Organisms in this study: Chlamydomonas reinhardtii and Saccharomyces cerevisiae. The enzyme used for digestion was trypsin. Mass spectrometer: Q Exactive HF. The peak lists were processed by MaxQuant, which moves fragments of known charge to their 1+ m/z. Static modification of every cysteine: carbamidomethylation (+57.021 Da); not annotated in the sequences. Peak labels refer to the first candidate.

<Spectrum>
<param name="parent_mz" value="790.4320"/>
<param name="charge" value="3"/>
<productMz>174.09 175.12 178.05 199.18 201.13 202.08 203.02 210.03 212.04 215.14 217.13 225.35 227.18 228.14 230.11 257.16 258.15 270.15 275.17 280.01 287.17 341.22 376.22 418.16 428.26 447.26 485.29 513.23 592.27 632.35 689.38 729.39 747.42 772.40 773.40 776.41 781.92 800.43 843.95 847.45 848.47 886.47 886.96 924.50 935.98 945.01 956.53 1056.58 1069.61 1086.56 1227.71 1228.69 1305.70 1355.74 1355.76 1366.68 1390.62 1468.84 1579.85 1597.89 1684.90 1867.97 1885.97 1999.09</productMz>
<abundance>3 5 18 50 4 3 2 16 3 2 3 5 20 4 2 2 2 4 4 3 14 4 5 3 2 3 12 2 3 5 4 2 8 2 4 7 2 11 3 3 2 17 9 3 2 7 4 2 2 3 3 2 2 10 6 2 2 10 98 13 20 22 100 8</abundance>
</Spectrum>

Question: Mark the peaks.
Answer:
- y2, 275.17
- y3, 376.22
- y4, 447.26
- y6, 632.35
- y8, 800.43
- y9, 956.53
- y10, 1069.61
- y13, 1355.74
- y14, 1468.84
- y15, 1597.89
- y16, 1684.90
- y17++, 886.47
- y18, 1885.97
- y19, 1999.09
- y20++, 1056.58
- y2-H2O, 257.16
- y2-NH3, 258.15
- y15-H2O, 1579.85
- y18-H2O, 1867.97
- int(NS-CO), 174.09
- int(II-CO), 199.18
- int(NS), 202.08
- int(II), 227.18
- int(IN), 228.14
- int(TQ), 230.11
- int(IIN), 341.22
- int(NSSE), 418.16
- int(IINS), 428.26

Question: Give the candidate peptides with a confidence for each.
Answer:
1. TRIINSSEIQSAIRPAGQATQK: confident

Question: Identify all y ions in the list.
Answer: y2, y3, y4, y6, y8, y9, y10, y13, y14, y15, y16, y17, y18, y19 and y20.

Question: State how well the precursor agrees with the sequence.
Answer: Computed m/z 790.4347, giving -3.4 ppm error.